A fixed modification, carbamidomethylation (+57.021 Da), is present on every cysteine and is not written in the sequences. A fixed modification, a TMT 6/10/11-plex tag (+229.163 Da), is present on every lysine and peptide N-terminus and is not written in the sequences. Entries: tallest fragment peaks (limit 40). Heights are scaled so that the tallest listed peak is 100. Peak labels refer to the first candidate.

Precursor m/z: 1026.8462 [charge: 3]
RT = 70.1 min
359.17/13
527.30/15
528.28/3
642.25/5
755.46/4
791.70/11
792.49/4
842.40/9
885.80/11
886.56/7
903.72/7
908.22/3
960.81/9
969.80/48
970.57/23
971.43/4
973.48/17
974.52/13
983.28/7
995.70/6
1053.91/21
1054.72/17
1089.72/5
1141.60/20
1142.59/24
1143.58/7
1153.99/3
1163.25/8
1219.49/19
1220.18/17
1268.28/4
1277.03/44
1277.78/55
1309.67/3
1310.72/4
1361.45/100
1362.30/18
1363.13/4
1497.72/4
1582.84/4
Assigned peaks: 969.80 y16++, 1277.03 b21++, 1053.91 y18++, 1141.60 b10, 1219.49 b20++, 973.48 b8, 527.30 y5, 359.17 y3, 974.52 b8 13C, 791.70 y12++, 885.80 y14++, 960.81 y16-H2O++ or y16-NH3++, 842.40 y13++, 642.25 y6, 1497.72 b14, 1309.67 b12, 528.28 y5 13C
Hits:
#1 SLNGGDEAPAPASTPQEDKLDPAPEN (prob. 90%)
Formula: C125[13C]8H210N32[15N]2O49 | Theoretical neutral mass: 3077.5195 Da | Error: -0.9 ppm | Share of listed intensity explained: 44% | Backbone bonds with an ion: 8 of 25 | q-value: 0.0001 | Source protein: Differentially expressed in FDCP 6 homolog (DEF6, Q9H4E7) | Order taken from the database: S1-A8, P9-A10, P11-A12, P15-L20, P22-A23, P24-N26

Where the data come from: This one is from Homo sapiens. The sample: fraction: 5. For digestion, trypsin was used. Fragmentation by CID; spectra measured on Orbitrap Fusion Lumos. Fragment tolerance: 0.5 m/z.